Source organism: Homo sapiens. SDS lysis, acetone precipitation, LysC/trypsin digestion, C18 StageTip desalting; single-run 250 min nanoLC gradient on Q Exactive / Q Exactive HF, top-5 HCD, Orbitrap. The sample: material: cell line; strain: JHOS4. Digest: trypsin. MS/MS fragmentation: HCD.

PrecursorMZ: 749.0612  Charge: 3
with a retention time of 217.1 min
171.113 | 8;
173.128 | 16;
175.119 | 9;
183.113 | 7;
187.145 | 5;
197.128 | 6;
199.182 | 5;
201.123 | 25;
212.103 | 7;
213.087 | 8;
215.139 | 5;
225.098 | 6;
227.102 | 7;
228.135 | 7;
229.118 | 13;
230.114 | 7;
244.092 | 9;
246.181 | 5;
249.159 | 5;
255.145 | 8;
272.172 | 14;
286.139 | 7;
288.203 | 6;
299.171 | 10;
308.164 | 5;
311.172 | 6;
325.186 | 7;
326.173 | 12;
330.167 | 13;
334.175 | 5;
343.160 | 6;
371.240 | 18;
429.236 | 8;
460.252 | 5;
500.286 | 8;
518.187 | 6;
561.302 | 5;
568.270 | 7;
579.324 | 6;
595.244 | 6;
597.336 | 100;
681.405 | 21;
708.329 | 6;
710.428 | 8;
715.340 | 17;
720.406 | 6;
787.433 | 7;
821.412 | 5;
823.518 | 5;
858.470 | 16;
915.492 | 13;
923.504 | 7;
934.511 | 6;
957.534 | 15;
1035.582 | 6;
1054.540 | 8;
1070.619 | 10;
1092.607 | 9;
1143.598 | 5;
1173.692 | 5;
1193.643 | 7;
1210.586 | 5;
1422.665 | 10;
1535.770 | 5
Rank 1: [-17.0265]-QLTQNFLSHTGPDLIPEVPR - near certain
Modified residues: cyclisation to pyroglutamate on the N-terminus
Elemental formula: C101H157N27O31
Precursor error: +3.5 ppm
Explained intensity: 58%
Cleavages seen: 13 of 19
Protein's organism: Homo sapiens
Measured neutral mass: 2244.162 Da
Ions assigned: 173.128 (internal LS-CO), 175.119 (y1+), 183.113 (internal LS-H2O), 187.145 (internal LT-CO), 197.128 (a2+), 201.123 (internal LS), 212.103 (internal TQ-H2O), 213.087 (internal PD), 215.139 (internal LT), 225.098 (internal SH), 227.102 (internal PE), 229.118 (internal DL), 230.114 (internal TQ), 255.145 (y2-NH3+), 272.172 (y2+), 299.171 (y5++), 308.164 (b3-H2O+), 326.173 (b3+), 371.240 (y3+), 500.286 (y4+), 568.270 (b5+), 579.324 (y5-H2O+), 597.336 (y5+), 710.428 (y6+), 715.340 (b6+), 1035.582 (y9+), 1092.607 (y10+), 1193.643 (y11+), 1210.586 (b11+), 1422.665 (b13+)